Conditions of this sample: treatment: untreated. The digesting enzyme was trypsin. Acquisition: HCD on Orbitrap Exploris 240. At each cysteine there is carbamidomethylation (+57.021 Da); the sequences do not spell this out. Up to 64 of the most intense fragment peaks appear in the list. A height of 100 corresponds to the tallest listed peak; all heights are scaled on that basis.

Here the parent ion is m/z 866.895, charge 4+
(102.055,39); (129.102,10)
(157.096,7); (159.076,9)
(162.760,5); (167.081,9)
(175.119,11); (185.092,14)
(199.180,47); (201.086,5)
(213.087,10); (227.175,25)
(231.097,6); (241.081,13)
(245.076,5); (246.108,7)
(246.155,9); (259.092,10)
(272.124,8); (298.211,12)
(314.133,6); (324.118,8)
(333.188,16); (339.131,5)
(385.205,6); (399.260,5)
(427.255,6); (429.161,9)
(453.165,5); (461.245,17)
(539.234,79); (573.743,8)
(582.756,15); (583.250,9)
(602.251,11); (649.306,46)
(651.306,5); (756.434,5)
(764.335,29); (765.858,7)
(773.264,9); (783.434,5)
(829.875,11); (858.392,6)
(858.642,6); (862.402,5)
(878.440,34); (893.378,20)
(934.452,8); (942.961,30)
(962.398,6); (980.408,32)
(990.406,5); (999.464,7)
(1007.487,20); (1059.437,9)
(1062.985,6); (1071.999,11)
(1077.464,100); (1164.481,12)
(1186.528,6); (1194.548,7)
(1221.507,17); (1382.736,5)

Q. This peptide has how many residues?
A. 33 amino acid residues.

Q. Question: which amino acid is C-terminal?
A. Residue: arginine (R).

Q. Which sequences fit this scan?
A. LIAEAKEKLQEEGGGSDEEETGSPSEDGMQSAR [near certain]

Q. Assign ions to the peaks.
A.
102.055	imm E
157.096	int SP-CO
159.076	int TG
167.081	int SP-H2O
175.119	y1+
185.092	int SP
199.180	a2+
201.086	int AE
213.087	int ET-H2O
227.175	b2+
231.097	int ET
241.081	int EE-H2O
245.076	int DE
246.108	int TGS
246.155	y2+
259.092	int EE
272.124	int AEA
298.211	b3+
314.133	int PSE
333.188	y3+
385.205	int IAEA
399.260	a4+
427.255	b4+
429.161	int PSED
461.245	y4+
539.234	y10++
573.743	y11-H2O++
582.756	y11++
602.251	y12-H2O++
649.306	y6+
764.335	y7+
878.440	b17++
893.378	y8+
934.452	b18-NH3++
942.961	b18++
962.398	y9-H2O+
980.408	y9+
1007.487	b19++
1059.437	y10-H2O+
1062.985	b20-H2O++
1071.999	b20++
1077.464	y10+
1164.481	y11+
1194.548	b23++
1221.507	y12+
1382.736	b12+

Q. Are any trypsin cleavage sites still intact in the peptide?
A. Yes; the enzyme missed 2, after K6 and K8.

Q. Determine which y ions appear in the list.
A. y1, y2, y3, y4, y6, y7, y8, y9, y10, y11 and y12.

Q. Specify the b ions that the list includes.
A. b2, b3, b4, b12, b17, b18, b19, b20 and b23.

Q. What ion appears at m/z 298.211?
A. The signal at m/z 298.211 is annotated b3+: the first 3 residues (LIA), charge 1+.